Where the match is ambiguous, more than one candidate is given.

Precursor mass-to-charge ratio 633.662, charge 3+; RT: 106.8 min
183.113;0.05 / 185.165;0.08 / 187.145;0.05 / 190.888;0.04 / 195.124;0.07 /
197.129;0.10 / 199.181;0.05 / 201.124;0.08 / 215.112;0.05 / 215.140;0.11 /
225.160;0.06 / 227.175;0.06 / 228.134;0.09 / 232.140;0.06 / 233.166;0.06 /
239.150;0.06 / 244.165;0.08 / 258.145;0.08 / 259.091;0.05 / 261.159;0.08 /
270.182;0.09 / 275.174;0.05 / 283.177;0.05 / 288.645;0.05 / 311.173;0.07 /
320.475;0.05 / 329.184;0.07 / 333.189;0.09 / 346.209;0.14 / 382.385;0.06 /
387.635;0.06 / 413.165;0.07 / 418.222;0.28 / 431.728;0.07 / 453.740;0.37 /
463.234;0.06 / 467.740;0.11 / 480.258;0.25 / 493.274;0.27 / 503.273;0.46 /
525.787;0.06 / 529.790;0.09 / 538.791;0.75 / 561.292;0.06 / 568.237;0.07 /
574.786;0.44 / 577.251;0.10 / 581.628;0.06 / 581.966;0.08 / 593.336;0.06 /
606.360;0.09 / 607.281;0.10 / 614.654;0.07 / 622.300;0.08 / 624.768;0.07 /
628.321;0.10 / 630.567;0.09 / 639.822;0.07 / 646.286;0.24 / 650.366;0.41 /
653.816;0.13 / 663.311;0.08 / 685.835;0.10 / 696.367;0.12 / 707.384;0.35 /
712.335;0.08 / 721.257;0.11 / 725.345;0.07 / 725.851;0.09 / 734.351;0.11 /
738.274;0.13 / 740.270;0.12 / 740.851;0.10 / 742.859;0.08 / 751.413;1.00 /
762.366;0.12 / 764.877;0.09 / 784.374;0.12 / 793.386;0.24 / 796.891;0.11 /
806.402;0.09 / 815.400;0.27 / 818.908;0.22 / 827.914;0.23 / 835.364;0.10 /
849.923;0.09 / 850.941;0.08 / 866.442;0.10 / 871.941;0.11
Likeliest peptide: GVLTNLGAVAVDTGIFTGR with a calcium ion in place of two protons (+37.947 Da) (unlocalised) - 0.90
Interpreted peaks:
m/z 215.112: y2-NH3
m/z 228.134: internal GAV
m/z 232.140: y2
m/z 270.182: b3
m/z 311.173: internal LTN-H2O
m/z 329.184: internal LTN
m/z 333.189: y3
m/z 463.234: y4-NH3
m/z 480.258: y4
m/z 581.628: y17+++
m/z 581.966: y17+++ M+1
m/z 593.336: y5
m/z 614.654: y18+++
m/z 650.366: y6
m/z 751.413: y7
m/z 764.877: y15++
m/z 806.402: y16-H2O++
m/z 815.400: y16++
m/z 871.941: y17++

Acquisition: The sample: organism: Escherichia coli prey with Bdellovibrio bacteriovorus predator; strain: B. bacteriovorus HD100 Δbd0875 on E. coli S17-1; material: empty bdelloplasts enriched by Percoll gradient; genotype: predator deletion of bd0875 (MIDAS adhesin). Digestion of the proteins employed trypsin. Mass spectrometer Q Exactive, fragmentation HCD.